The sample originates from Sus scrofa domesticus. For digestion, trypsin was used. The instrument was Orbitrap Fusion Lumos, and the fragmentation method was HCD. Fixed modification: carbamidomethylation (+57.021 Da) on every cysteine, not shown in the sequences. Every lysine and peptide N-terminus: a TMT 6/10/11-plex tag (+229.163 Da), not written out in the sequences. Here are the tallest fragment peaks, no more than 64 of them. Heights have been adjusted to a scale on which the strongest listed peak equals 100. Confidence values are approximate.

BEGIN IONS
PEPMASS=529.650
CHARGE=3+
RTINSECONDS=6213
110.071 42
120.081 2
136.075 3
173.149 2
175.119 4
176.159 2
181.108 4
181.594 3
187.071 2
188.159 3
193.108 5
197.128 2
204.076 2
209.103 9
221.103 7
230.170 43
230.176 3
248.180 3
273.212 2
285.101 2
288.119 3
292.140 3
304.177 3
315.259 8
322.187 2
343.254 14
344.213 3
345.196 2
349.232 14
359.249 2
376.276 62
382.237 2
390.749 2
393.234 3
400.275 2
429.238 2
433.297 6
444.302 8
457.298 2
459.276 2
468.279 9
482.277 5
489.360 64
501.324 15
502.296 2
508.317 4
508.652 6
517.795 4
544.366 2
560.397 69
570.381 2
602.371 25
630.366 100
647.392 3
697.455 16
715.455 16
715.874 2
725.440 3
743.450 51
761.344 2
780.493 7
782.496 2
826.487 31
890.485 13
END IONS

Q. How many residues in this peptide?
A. Its length is 10 residues.

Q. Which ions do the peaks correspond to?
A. 110.071 immonium H; 181.108 internal HA-CO; 187.071 internal GE; 209.103 internal HA; 230.170 cleaved tag; 285.101 internal M(+15.99)H; 288.119 internal TGE; 315.259 a_1; 322.187 internal HAL; 343.254 b_1; 349.232 y_4^2; 359.249 y_1-NH3; 376.276 y_1; 444.302 b_2; 489.360 y_2; 501.324 b_3; 508.317 p-CH4SO^3; 508.652 p-CH4SO^3 M+1; 560.397 y_3; 602.371 a_4; 630.366 b_4; 697.455 y_4; 715.455 a_5; 725.440 b_5-H2O; 743.450 b_5; 780.493 y_5-CH4SO; 826.487 b_6-CH4SO; 890.485 b_6

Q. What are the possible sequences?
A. ITGEIM(+15.99)HALK (near certain)

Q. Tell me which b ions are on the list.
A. b1, b2, b3, b4, b5 and b6.